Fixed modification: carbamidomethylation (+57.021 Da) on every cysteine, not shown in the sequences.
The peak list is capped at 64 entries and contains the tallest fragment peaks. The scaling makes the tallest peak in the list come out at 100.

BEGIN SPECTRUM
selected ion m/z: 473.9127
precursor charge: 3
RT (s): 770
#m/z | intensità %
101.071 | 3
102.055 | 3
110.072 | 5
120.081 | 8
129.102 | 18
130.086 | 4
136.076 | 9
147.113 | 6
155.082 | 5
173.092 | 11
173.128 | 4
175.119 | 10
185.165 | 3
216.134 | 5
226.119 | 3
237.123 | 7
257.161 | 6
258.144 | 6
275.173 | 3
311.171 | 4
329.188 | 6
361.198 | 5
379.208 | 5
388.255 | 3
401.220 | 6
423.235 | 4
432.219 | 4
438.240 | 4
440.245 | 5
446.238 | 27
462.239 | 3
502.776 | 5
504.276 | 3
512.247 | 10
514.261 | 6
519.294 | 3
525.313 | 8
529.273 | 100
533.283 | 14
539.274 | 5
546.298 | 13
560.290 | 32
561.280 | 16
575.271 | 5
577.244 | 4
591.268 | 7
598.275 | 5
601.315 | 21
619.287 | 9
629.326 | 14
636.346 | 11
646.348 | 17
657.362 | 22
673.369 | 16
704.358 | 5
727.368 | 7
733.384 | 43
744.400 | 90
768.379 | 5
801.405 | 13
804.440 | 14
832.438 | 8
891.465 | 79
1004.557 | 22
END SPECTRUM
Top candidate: AEQSLFSKPQER
Certainty: 99%
Modifications: none
Matched intensity: 54%
From protein: Stalled ribosome sensor GCN1-like N-terminal domain-containing protein (PPAR00522_LOCUS9794, A0A7S0YD09)
Measured neutral mass: 1418.716 Da
Ions assigned: y1 (175.119) | y3 (432.219) | y4 (529.273) | y5 (657.362) | y5 2+ (329.188) | y6 (744.400) | y8 (1004.557) | y8 2+ (502.776) | y9 2+ (546.298) | b8 (891.465) | b8 2+ (446.238) | y4-NH3 (512.247) | y6-NH3 (727.368) | y10-H2O 2+ (601.315) | a2 (173.092) | internal-SK (216.134) | internal-PQ (226.119) | imm. Q (101.071) | imm. E (102.055) | imm. F (120.081)

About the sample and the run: This sample is of Polytomella sp. SAG 198.80 origin. The sample: strain: SAG 198.80; material: cells; medium: HBP medium with butyrate (1 gC/L); time: exponential growth phase. Digestion protease: trypsin. Instrument: Q Exactive HF.